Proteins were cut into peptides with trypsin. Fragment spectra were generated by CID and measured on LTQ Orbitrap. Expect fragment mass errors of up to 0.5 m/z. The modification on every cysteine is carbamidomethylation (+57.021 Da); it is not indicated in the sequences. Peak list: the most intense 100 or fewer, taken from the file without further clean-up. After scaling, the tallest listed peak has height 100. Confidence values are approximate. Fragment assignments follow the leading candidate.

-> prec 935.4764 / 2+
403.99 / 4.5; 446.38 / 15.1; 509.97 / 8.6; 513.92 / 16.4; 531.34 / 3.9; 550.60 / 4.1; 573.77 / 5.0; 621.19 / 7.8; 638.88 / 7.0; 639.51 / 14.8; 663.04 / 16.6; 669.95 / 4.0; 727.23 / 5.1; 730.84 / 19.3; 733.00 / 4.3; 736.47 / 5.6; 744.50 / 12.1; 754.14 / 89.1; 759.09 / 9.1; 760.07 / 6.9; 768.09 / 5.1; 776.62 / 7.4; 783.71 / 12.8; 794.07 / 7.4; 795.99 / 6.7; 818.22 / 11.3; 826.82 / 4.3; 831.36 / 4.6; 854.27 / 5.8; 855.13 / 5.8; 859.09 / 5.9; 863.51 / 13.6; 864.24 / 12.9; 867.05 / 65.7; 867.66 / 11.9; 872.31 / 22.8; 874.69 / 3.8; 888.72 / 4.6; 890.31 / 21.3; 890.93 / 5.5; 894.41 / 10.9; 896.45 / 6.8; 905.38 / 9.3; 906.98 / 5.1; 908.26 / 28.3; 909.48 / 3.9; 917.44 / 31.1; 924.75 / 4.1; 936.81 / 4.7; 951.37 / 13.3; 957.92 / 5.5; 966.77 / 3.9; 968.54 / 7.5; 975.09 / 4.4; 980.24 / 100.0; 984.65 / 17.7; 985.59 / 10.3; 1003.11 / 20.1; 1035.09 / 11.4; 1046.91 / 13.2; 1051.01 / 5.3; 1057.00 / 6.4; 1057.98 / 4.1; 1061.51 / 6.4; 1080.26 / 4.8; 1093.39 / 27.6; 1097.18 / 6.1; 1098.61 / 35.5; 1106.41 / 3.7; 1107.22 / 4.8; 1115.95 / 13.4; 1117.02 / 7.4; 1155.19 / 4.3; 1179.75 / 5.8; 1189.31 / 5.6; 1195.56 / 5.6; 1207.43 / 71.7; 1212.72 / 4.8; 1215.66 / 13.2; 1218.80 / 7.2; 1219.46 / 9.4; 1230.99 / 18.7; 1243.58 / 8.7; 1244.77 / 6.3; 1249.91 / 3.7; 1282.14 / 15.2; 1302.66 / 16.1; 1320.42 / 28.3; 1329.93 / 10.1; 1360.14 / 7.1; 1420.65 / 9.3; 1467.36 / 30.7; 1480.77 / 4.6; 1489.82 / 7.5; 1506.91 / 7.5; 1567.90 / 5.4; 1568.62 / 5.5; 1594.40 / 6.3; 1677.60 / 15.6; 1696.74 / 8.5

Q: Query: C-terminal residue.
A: Arginine (R)

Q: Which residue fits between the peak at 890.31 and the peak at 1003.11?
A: The peaks are 112.80 apart, matching leucine or isoleucine (L/I) with residue mass 113.08.

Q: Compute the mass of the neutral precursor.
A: 1868.938 Da [(m/z − 1.00728) × 2].

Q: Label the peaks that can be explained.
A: 509.97 (y4) | 638.88 (y5) | 754.14 (y6) | 867.05 (y7) | 980.24 (y8) | 1093.39 (y9) | 1207.43 (y10) | 1320.42 (y11) | 1467.36 (y12) | 1568.62 (y13) | 663.04 (b6) | 890.31 (b8) | 1003.11 (b9) | 1594.40 (b14) | 621.19 (y5-H2O) | 1189.31 (y10-H2O) | 759.09 (b7-H2O) | 872.31 (b8-H2O) | 1677.60 (b15-H2O)

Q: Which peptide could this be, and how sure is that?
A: ETATFLNLLLDEM(ox)STR
Assignment confidence: 99%
Also possible: n/a